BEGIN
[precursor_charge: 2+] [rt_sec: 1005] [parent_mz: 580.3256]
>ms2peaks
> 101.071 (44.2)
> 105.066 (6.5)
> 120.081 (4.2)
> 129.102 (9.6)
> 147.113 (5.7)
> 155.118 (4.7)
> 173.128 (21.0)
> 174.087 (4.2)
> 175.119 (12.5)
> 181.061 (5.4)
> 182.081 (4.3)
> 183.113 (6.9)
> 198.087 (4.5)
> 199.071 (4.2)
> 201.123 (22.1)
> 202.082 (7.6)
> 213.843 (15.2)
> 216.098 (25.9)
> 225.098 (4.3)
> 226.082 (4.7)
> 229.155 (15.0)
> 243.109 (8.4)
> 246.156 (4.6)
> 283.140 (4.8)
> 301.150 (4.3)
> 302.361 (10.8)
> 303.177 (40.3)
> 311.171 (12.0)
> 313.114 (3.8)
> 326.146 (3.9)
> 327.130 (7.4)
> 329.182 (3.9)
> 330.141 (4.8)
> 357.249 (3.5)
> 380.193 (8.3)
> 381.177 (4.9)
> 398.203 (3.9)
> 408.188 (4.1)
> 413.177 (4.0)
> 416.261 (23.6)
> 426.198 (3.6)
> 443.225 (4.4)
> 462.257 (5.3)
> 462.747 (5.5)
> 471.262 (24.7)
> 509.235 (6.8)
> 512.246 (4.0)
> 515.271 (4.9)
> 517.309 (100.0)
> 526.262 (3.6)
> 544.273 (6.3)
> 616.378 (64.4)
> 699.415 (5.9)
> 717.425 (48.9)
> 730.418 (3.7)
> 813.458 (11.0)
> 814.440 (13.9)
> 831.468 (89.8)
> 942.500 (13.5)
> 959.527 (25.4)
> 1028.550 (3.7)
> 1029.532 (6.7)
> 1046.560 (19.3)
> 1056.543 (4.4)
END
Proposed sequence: LSQNTVTIGAR
Posterior probability: 99%
Mods: none
Formula: C48H86N16O17
Error: +0.8 ppm
Backbone bonds with an ion: 10 of 10
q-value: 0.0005
Peak identities: 517.309 = y5; 831.468 = y8; 616.378 = y6; 717.425 = y7; 101.071 = Q immonium; 303.177 = y3; 216.098 = internal SQ; 959.527 = y9; 471.262 = y9-H2O 2+; 416.261 = y4; 201.123 = b2; 173.128 = a2; 1046.560 = y10; 814.440 = y8-NH3; 942.500 = y9-NH3; 175.119 = y1; 311.171 = b3-H2O; 813.458 = y8-H2O; 243.109 = internal QN; 183.113 = b2-H2O; 1029.532 = y10-NH3; 544.273 = b5; 699.415 = y7-H2O; 515.271 = y10-NH3 2+; 330.141 = internal SQN; 246.156 = y2; 198.087 = internal SQ-H2O; 443.225 = b4; 329.182 = b3; 1028.550 = y10-H2O; 426.198 = b4-NH3; 526.262 = b5-H2O

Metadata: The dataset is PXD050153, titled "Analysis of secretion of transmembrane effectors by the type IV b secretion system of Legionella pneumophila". Sample species: Legionella pneumophila. Proteolysis: trypsin. Note that the data were acquired on Q Exactive with HCD fragmentation.